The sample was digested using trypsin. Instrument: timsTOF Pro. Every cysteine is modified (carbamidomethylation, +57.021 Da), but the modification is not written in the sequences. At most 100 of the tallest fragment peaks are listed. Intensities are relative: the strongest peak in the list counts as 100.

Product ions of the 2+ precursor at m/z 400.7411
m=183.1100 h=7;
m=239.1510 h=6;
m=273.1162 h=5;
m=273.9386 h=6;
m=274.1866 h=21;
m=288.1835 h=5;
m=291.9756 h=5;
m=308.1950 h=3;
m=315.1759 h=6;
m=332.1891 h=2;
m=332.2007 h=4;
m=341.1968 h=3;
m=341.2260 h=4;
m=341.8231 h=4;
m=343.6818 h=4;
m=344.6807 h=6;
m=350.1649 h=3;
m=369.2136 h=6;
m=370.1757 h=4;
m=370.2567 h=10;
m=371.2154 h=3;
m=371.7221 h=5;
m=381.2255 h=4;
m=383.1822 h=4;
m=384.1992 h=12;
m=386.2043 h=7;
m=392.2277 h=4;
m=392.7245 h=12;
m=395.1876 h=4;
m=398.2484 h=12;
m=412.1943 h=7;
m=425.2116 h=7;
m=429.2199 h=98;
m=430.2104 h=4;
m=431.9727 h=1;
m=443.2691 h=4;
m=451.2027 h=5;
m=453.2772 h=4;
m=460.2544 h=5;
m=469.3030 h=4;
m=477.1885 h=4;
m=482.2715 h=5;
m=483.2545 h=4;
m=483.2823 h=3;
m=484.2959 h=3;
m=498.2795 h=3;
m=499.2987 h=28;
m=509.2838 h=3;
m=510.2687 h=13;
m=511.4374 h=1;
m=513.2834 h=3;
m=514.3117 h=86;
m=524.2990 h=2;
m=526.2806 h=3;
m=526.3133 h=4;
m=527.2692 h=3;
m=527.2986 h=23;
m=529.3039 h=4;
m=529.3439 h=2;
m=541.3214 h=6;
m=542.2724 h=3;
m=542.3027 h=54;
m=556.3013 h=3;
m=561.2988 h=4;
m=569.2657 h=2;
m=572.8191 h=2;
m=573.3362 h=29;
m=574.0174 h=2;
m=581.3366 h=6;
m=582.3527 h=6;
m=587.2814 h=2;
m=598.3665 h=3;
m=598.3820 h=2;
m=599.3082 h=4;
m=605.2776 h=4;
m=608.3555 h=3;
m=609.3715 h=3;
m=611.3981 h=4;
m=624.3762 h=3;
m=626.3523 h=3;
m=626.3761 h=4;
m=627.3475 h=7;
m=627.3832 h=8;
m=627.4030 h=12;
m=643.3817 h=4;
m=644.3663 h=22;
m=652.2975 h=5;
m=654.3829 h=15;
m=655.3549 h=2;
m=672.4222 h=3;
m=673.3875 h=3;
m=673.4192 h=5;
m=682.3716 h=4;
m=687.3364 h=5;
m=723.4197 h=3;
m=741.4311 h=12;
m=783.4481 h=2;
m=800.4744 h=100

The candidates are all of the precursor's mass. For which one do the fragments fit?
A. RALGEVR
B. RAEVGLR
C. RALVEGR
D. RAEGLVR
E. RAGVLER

Answer: A

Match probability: 0.95
Assigned peaks:
274.1866  y2+
460.2544  y4+
573.3362  y5+
644.3663  y6+
341.2260  b3+
398.2484  b4+
527.2986  b5+
626.3523  b6+
386.2043  y3-NH3+
556.3013  y5-NH3+
627.3475  y6-NH3+
381.2255  b4-NH3+
509.2838  b5-H2O+
510.2687  b5-NH3+
608.3555  b6-H2O+
370.2567  a4+
499.2987  a5+
598.3665  a6+
392.2277  parent-NH3++
800.4744  parent+